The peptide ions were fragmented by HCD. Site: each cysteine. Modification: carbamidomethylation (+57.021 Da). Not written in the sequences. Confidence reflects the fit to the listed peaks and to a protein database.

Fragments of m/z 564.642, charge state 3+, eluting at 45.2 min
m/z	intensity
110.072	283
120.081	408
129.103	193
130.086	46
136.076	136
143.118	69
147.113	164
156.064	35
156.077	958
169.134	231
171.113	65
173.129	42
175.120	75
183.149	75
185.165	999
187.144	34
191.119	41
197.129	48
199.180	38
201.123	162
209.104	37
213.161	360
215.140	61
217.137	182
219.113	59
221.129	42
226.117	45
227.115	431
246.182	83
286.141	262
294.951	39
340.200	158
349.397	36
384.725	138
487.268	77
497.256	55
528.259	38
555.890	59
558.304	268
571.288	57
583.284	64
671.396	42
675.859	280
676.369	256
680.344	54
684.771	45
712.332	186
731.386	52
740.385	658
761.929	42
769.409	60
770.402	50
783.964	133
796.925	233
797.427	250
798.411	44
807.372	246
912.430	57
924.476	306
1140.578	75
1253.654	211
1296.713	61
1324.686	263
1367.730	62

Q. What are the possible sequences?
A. VLEARPEEPIAFLAH - near certain

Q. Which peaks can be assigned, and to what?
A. {"110.072": "immonium H", "120.081": "immonium F", "156.077": "y1", "185.165": "a2", "191.119": "internal AF-CO", "209.104": "y2-H2O", "213.161": "b2", "219.113": "internal AF", "227.115": "y2", "340.200": "y3", "384.725": "y7 2+", "487.268": "y4", "558.304": "y5", "671.396": "y6", "675.859": "y12 2+", "731.386": "y13-H2O 2+", "740.385": "y13 2+", "796.925": "y14 2+", "797.427": "y14 2+ M+1", "924.476": "b8"}

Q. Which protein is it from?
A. Tubulin polyglutamylase complex subunit 1 (TPGS1, Q6ZTW0), residues 55 to 69.

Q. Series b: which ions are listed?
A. b2 and b8.

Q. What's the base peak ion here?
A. At m/z 185.165 the ion is a2, which denotes the first 2 residues (VL), charge 1+, minus CO.

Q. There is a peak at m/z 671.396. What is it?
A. At m/z 671.396 the ion is y6, which denotes the last 6 residues (IAFLAH), charge 1+.